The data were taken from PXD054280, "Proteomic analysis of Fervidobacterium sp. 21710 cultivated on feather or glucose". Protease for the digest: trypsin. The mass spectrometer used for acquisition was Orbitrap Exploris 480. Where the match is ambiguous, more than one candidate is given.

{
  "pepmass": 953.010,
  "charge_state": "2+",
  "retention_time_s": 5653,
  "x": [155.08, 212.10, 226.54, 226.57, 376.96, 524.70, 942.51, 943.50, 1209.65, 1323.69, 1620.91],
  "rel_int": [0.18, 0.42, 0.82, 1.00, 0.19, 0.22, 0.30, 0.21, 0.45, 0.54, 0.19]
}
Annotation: int. GGP (212.10) | y8 (942.51) | y11 (1209.65) | y13 (1323.69)
Best hit: GVTPNLGGPGIGFFTTLEK
P(correct): 60%
Also possible: -
Observed mass: 1904.005 Da